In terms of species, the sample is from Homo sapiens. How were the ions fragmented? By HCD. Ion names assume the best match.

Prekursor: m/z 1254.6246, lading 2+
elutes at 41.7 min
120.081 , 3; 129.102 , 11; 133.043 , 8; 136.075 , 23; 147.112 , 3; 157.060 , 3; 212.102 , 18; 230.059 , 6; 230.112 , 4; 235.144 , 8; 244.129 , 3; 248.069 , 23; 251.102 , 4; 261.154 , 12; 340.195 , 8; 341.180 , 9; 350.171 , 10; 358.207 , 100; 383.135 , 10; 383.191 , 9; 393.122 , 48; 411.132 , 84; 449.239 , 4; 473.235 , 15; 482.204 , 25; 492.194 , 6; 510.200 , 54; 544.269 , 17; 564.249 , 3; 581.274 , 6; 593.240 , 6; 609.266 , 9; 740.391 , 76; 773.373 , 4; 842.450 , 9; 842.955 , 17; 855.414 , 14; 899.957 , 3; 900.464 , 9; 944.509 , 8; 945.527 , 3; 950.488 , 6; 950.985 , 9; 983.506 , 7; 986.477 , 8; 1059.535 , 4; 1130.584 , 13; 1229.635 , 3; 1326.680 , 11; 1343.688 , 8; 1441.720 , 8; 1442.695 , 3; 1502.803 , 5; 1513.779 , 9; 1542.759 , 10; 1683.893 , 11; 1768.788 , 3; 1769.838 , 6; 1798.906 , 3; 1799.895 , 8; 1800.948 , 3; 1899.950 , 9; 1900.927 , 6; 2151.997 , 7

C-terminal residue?
Lysine [K].

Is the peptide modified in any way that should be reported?
Yes, modified as follows: carbamidomethylation on C1 and deamidation on N7.

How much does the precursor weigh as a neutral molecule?
2507.235 Da, found by subtracting 1.00728 from the m/z and multiplying the difference by 2.

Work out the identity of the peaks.
147.112 y1
261.154 y2
358.207 y3
473.235 y4
544.269 y5
740.391 y7
855.414 y8
983.506 y9
1130.584 y10
1229.635 y11
1343.688 y12
1513.779 y14
1683.893 y16
842.450 y16^2
1798.906 y17
899.957 y17^2
1899.950 y18
950.488 y18^2
248.069 b2
411.132 b3
510.200 b4
609.266 b5
129.102 y1-H2O
244.129 y2-NH3
340.195 y3-H2O
341.180 y3-NH3
1326.680 y12-NH3
230.059 b2-H2O
393.122 b3-H2O
492.194 b4-H2O
133.043 a1
383.135 a3
482.204 a4
581.274 a5
212.102 internal-PN
251.102 internal-SY
350.171 internal-SYV
383.191 internal-DPVA
449.239 internal-SYVV
120.081 immonium F
136.075 immonium Y
842.955 y16^2 iso1
950.985 y18^2 iso1

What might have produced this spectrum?
C[Carbamidomethyl]SYVVTN[Deamidated]GLGINVFKDPVADPNK (secure, 99%)

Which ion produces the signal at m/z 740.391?
At m/z 740.391: y7, corresponding to the last 7 residues (PVADPNK), charge 1+.

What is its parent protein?
Nicotinamide phosphoribosyltransferase (NAMPT, P43490), residues 401 to 423.

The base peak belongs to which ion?
It is y3 at m/z 358.207: the last 3 residues (PNK), charge 1+.